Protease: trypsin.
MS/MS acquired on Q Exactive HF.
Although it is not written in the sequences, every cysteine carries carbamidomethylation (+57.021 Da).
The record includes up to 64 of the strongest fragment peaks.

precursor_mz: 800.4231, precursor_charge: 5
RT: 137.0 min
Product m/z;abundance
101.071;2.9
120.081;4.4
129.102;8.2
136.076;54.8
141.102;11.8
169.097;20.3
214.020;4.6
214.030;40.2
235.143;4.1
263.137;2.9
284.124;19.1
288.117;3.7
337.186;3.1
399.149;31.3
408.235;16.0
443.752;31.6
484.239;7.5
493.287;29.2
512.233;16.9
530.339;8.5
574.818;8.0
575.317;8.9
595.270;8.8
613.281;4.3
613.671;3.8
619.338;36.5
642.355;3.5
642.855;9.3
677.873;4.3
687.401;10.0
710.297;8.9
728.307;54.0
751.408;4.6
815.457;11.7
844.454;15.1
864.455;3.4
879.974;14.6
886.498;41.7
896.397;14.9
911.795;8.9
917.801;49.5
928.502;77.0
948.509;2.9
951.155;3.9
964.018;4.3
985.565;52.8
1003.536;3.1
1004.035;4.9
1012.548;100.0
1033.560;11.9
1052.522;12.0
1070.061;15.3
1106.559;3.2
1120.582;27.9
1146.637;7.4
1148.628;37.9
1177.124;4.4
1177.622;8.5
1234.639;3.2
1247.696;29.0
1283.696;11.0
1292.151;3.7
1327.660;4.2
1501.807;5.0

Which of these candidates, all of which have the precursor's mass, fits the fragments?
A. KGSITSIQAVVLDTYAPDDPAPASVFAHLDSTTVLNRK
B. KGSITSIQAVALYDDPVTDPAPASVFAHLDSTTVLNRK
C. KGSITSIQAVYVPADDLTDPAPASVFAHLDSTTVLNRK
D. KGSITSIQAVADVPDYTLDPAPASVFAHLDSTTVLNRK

Answer: C (KGSITSIQAVYVPADDLTDPAPASVFAHLDSTTVLNRK). Matching b and y ions: 23 for A, 23 for B, 30 for C and 24 for D.

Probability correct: 0.99
Fragment annotation: 530.339 = y4, 1033.560 = y9, 1146.637 = y10, 1283.696 = y11, 642.355 = y11 2+, 677.873 = y12 2+, 1501.807 = y13, 751.408 = y13 2+, 844.454 = y15 2+, 928.502 = y17 2+, 619.338 = y17 3+, 964.018 = y18 2+, 1012.548 = y19 2+, 1070.061 = y20 2+, 1177.124 = y22 2+, 1234.639 = y23 2+, 1292.151 = y24 2+, 1327.660 = y25 2+, 917.801 = y26 3+, 687.401 = b7, 815.457 = b8, 408.235 = b8 2+, 886.498 = b9, 443.752 = b9 2+, 985.565 = b10, 493.287 = b10 2+, 1148.628 = b11, 574.818 = b11 2+, 1247.696 = b12, 1120.582 = b22 2+, 129.102 = y1-H2O, 1003.536 = y19-H2O 2+, 1004.035 = y19-NH3 2+, 169.097 = b2-NH3, 235.143 = b5-H2O 2+, 263.137 = int VY, 284.124 = int PAD, 337.186 = int PAPA, 399.149 = int PADD, 512.233 = int PADDL, 613.281 = int PADDLT, 101.071 = imm. Q, 120.081 = imm. F, 136.076 = imm. Y, 575.317 = b11 2+ M+1, 1177.622 = y22 2+ M+1